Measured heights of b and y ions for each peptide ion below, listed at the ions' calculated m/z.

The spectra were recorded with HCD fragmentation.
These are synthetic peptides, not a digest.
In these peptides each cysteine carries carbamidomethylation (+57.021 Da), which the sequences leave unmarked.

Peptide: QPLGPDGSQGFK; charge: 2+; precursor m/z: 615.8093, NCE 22
147.113	30	y1
226.119	3	b2
294.181	49	y2
339.203	11	b3
351.203	37	y3
418.201	52	y8^2
446.712	100	y9^2
479.261	10	y4
503.254	95	y10^2
551.780	12	y11^2
566.293	10	y5
623.315	45	y6
738.342	10	y7
835.394	85	y8
892.416	85	y9
1005.500	28	y10
1084.506	3	b11

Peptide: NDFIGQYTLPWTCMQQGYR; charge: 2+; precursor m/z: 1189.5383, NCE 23
377.146	11	b3
395.204	4	y3
490.230	5	b4
675.310	5	b6
838.373	18	b7
939.421	15	b8
942.392	6	y7
944.927	6	y15^2
1001.469	6	y16^2
1043.440	12	y8
1052.505	40	b9
1075.003	4	y17^2
1326.572	100	y10
1439.656	12	y11
1540.703	5	y12

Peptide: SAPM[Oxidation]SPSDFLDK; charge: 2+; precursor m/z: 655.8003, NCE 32
147.113	6	y1
159.076	3	b2
256.129	1	b3
262.140	11	y2
375.224	3	y3
411.206	1	y7^2
522.292	10	y4
528.239	1	y9^2
576.766	100	y10^2
612.284	1	y11^2
637.319	2	y5
724.351	3	y6
821.404	24	y7
908.436	37	y8
1055.471	10	y9
1152.524	5	y10

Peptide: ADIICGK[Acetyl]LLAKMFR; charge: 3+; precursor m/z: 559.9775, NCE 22
187.071	4	b2
300.155	18	b3
413.239	7	b4
524.820	1	y8^2
553.331	22	y9^2
573.270	2	b5
633.346	100	y10^2
689.888	68	y11^2
746.431	18	y12^2
803.944	5	y13^2

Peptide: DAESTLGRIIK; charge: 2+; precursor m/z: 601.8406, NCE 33
147.113	43	y1
187.071	99	b2
260.197	18	y2
316.114	47	b3
350.247	1	y6^2
373.281	5	y3
400.771	7	y7^2
403.146	10	b4
415.704	23	b8^2
444.287	33	y8^2
472.246	3	b9^2
504.194	3	b5
508.809	43	y9^2
529.382	5	y4
544.327	34	y10^2
586.404	71	y5
617.278	2	b6
699.488	56	y6
800.535	56	y7
830.400	22	b8
887.567	100	y8
943.484	33	b9
1016.610	30	y9
1056.568	30	b10

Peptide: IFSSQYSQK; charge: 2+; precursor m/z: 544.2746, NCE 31
147.113	4	y1
261.160	20	b2
275.171	4	y2
327.166	1	y5^2
348.192	2	b3
362.203	14	y3
487.733	2	y8^2
525.267	11	y4
653.325	5	y5
740.357	15	y6
827.389	100	y7
974.458	34	y8

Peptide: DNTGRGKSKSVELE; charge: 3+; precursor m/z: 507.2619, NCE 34
148.060	100	y1
230.077	18	b2
261.145	29	y2
331.125	2	b3
472.749	6	b9^2
489.255	1	y4
544.247	2	b5
565.799	11	b11^2
595.330	10	y11^2
601.269	1	b6
630.321	75	b12^2
645.854	26	y12^2
686.863	42	b13^2
702.876	3	y13^2
729.364	3	b7
791.415	2	y7
816.396	2	b8
944.491	2	b9